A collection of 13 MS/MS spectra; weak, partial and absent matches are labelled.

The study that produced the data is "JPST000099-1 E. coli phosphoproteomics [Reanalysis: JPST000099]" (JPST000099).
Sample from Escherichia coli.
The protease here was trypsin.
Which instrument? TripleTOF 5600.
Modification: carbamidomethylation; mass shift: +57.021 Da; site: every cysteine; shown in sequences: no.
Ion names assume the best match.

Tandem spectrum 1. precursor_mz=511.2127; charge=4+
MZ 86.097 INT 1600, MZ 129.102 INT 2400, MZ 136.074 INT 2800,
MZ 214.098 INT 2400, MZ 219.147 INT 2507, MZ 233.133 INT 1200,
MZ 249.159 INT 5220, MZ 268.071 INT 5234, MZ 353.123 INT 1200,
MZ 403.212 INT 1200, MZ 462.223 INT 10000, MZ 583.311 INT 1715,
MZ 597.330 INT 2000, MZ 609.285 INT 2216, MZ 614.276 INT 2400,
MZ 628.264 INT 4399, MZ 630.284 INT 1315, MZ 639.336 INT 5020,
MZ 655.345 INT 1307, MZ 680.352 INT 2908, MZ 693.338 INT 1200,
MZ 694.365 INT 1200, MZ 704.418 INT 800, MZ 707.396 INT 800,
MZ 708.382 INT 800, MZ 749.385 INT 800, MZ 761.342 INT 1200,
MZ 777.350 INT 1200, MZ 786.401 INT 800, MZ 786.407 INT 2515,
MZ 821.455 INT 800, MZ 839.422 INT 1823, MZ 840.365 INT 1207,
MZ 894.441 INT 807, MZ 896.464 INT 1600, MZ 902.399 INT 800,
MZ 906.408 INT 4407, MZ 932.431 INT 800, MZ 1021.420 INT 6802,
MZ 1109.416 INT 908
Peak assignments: none made
Matches: no confident match

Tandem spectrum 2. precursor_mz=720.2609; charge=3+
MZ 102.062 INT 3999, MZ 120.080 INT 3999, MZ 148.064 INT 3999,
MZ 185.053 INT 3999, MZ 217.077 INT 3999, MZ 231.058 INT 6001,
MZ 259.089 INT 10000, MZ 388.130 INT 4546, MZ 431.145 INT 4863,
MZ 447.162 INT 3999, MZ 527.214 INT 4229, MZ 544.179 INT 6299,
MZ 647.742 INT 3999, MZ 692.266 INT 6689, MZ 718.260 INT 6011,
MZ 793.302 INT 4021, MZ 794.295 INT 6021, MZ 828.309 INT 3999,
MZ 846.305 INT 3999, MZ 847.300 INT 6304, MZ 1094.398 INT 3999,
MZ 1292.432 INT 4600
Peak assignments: none made
Matches: no peptide assigned

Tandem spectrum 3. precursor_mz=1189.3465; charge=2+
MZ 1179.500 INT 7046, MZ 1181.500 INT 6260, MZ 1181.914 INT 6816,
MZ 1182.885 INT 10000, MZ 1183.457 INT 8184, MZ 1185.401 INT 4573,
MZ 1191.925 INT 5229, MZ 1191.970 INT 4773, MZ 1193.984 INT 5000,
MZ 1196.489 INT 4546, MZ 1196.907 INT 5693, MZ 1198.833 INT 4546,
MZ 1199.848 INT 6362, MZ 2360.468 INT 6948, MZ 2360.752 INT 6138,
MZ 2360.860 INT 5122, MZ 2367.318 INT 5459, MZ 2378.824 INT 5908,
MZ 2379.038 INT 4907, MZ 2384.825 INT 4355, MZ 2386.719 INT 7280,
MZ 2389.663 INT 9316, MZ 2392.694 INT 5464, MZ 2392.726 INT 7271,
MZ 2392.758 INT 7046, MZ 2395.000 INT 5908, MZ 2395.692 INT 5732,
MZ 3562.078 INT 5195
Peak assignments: none made
Matches: none found

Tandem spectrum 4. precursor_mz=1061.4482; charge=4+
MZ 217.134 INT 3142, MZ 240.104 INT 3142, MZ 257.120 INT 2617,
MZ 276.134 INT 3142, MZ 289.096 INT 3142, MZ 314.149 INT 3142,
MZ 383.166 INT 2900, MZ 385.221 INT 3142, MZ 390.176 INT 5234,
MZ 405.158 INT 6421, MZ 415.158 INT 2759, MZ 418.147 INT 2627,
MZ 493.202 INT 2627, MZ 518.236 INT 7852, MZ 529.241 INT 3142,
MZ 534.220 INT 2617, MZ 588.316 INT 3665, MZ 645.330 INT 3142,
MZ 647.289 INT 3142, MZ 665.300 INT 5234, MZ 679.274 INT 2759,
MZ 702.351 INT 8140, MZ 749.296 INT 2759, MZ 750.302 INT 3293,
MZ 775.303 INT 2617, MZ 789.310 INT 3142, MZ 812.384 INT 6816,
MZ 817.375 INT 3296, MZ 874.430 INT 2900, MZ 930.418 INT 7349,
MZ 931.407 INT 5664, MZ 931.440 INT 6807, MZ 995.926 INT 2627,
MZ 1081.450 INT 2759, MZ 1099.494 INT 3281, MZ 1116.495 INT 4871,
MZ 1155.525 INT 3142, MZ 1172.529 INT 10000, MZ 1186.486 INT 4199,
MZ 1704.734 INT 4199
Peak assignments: none made
Matches: no confident match

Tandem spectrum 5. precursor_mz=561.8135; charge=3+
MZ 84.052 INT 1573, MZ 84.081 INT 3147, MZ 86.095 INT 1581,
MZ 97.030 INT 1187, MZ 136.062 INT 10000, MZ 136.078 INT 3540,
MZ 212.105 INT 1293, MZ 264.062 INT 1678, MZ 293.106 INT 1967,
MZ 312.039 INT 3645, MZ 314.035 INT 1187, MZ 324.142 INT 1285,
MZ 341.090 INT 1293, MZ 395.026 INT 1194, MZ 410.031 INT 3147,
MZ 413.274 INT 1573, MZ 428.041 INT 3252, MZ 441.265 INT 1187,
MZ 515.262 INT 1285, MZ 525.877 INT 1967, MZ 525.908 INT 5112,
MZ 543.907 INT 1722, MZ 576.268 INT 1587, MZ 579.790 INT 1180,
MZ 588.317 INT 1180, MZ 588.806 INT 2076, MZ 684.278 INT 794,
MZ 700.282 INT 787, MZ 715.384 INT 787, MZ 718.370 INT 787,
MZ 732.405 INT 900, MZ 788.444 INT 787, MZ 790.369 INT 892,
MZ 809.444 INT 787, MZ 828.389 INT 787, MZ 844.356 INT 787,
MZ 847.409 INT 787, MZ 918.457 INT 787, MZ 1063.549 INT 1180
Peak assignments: none made
Matches: unassigned

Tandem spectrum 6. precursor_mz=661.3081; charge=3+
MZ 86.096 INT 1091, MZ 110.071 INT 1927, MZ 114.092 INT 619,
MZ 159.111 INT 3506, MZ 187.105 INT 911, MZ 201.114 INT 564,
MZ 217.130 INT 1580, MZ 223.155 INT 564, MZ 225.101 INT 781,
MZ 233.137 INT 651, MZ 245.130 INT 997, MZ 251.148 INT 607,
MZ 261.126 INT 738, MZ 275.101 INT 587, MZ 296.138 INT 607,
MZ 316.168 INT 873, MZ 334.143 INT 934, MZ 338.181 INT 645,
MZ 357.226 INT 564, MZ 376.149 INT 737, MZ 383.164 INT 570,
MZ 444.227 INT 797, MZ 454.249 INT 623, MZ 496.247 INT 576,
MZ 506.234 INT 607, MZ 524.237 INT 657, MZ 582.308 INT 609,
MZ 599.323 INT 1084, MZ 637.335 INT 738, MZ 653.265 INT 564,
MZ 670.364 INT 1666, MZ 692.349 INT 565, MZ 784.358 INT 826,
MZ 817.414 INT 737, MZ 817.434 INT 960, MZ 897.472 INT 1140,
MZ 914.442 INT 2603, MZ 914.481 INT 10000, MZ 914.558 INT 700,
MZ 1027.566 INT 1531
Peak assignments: none made
Matches: no confident match

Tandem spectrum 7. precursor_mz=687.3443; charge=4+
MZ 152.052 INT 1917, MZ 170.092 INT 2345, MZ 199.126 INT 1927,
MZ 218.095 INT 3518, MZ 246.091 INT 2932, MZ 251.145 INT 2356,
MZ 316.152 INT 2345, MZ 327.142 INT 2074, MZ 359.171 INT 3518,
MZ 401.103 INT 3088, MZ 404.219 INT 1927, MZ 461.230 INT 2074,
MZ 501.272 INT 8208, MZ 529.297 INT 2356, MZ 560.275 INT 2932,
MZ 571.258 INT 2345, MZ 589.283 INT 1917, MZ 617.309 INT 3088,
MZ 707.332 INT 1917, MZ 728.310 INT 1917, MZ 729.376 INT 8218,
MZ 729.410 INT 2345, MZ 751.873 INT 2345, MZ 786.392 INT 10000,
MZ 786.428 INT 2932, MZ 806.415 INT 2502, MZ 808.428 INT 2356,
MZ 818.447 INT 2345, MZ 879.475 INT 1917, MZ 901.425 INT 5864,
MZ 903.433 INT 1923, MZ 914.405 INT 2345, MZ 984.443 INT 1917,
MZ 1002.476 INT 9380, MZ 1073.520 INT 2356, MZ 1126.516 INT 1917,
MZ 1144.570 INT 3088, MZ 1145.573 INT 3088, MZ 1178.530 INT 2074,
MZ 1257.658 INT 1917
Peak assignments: none made
Matches: no reliable match

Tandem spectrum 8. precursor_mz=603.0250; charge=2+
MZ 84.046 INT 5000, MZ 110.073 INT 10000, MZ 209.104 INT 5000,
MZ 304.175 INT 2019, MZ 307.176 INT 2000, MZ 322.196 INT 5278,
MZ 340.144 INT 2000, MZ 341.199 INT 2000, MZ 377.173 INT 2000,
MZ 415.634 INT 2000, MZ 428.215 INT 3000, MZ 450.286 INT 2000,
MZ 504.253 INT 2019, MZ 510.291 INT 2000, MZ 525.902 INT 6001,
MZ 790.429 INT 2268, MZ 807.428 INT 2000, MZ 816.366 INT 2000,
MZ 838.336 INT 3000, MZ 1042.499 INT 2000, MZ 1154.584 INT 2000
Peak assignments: none made
Matches: unassigned

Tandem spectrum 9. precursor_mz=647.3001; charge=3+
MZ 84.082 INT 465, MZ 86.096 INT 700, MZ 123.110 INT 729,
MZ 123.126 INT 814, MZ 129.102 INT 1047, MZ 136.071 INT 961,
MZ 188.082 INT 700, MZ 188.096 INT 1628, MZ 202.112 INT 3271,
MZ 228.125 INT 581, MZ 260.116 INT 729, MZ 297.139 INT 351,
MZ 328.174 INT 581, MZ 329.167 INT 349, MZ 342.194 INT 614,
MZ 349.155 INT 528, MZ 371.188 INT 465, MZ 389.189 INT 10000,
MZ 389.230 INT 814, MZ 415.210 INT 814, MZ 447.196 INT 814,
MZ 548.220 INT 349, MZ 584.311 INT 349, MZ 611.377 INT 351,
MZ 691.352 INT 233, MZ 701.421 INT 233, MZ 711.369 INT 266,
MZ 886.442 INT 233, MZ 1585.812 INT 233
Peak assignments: none made
Matches: unassigned

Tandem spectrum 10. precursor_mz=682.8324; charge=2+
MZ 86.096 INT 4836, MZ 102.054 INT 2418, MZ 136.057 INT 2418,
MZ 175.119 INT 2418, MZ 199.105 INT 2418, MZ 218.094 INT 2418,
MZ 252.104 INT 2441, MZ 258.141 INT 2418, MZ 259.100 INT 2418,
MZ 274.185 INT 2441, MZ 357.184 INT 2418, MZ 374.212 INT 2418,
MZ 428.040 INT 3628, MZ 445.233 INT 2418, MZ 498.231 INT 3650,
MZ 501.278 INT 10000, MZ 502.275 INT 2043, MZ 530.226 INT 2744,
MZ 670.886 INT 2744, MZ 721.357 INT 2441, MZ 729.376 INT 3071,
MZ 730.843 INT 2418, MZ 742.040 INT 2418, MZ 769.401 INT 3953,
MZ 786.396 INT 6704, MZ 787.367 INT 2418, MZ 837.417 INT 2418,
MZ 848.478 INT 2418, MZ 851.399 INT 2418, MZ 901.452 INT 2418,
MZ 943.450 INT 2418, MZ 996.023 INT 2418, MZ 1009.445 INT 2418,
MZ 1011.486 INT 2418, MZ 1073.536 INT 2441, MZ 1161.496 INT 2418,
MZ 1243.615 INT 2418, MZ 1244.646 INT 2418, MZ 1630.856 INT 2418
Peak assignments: none made
Matches: unidentified

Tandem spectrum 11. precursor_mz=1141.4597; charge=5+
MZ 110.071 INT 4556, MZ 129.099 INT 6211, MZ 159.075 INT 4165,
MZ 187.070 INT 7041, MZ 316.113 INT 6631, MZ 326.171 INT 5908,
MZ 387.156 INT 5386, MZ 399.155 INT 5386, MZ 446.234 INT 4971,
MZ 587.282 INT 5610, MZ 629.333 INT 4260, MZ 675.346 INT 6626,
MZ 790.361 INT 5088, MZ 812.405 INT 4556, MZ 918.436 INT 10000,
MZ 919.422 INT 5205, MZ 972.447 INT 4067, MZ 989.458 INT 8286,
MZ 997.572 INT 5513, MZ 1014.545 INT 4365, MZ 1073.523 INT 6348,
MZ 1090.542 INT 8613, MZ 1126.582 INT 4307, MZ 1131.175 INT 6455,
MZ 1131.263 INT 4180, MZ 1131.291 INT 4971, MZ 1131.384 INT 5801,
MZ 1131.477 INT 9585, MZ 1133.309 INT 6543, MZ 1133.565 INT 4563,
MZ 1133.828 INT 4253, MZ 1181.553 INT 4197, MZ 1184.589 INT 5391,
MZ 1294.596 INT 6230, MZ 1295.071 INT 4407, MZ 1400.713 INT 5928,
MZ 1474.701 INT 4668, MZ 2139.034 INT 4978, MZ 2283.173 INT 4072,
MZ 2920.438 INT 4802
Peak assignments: none made
Matches: none found

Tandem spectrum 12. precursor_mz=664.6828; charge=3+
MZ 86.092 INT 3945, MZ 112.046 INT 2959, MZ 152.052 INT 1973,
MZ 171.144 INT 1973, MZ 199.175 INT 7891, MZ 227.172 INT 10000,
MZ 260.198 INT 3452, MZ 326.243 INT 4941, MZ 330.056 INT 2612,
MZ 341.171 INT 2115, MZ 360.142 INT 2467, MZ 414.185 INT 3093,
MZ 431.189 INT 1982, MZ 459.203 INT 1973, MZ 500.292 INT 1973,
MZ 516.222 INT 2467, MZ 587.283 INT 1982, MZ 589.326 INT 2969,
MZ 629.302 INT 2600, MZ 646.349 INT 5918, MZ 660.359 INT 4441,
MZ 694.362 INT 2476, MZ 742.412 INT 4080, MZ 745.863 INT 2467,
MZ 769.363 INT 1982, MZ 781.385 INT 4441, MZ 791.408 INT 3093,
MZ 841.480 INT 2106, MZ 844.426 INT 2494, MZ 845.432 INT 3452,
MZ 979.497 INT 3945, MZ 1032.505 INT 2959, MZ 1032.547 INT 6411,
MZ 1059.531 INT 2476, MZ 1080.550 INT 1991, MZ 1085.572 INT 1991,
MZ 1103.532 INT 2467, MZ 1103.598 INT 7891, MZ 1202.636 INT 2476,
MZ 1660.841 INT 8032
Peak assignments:
y2: 260.198
y5: 589.326
y6: 660.359
y7: 791.408
b2: 227.172
b3: 326.243
Matches:
1. IIVACGGAVATSTMAAEEIK, probability 90%
Modifications: only the fixed ones
Cleavages seen: 6 of 19

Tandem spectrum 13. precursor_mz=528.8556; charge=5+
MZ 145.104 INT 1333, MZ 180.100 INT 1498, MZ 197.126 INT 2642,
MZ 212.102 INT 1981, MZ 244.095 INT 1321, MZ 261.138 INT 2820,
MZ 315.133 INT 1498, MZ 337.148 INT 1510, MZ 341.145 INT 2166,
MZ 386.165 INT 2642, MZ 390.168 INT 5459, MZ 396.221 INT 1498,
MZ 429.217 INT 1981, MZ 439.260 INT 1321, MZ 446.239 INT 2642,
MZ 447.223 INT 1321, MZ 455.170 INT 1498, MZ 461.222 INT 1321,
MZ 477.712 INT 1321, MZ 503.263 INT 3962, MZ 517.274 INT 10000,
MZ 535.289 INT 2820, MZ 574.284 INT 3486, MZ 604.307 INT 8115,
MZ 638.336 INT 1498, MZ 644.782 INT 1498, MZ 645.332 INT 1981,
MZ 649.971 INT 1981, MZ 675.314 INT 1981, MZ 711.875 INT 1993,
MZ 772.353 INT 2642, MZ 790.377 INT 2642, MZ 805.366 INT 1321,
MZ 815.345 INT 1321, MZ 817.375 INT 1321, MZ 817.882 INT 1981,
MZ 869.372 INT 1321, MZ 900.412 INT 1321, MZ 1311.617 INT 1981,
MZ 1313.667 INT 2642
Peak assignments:
y4: 446.239
y5: 517.274
y6: 604.307
y8: 790.377
b3: 390.168
b4: 503.263
b5: 574.284
y4-NH3: 429.217
y8-H2O: 772.353
y10-H2O: 900.412
b14-NH3 2+: 817.882
internal GAD: 244.095
internal AGAD: 315.133
Matches:
1. LM(ox)EIAQQQHAQQQTAGADASANNAK, probability 90%
Modifications: oxidation on M2
Cleavages seen: 7 of 24